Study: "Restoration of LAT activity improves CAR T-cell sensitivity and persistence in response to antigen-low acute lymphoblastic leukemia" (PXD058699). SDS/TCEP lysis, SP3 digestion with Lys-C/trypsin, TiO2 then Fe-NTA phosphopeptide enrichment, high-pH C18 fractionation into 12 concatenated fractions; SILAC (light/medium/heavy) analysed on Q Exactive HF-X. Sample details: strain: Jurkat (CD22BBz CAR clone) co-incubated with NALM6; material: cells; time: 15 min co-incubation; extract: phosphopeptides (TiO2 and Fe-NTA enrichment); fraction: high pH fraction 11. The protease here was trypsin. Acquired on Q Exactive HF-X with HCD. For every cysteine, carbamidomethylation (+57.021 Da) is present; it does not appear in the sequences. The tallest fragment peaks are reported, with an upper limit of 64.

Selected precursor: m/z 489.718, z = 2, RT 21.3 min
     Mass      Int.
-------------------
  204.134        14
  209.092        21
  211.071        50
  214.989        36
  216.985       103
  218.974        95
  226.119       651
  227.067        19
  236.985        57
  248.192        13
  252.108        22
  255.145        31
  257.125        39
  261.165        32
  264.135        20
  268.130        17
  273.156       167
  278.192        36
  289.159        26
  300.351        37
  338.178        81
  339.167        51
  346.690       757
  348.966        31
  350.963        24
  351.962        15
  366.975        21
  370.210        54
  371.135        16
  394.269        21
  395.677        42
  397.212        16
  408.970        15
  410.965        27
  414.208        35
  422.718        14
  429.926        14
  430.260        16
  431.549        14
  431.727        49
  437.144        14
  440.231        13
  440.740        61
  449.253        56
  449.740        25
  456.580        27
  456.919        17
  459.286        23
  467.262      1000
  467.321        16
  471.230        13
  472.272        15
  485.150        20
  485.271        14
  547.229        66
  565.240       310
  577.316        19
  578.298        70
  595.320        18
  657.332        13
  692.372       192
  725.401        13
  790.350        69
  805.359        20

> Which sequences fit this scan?
STPQPPS[+79.9663]GK (99%)

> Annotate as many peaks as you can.
204.134 [y2]; 371.135 [y3]; 565.240 [y5]; 790.350 [y7]; 395.677 [y7²⁺]; 273.156 [y3-H3PO4]; 370.210 [y4-H3PO4]; 467.262 [y5-H3PO4]; 547.229 [y5-H2O]; 595.320 [y6-H3PO4]; 692.372 [y7-H3PO4]; 346.690 [y7-H3PO4²⁺]; 397.212 [y8-H3PO4²⁺]; 268.130 [b3-H2O]; 226.119 [internal-PQ]

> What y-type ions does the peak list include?
y2, y3, y5 and y7.

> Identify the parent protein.
General transcription factor IIF subunit 1 (GTF2F1, P35269), residues 436 to 444.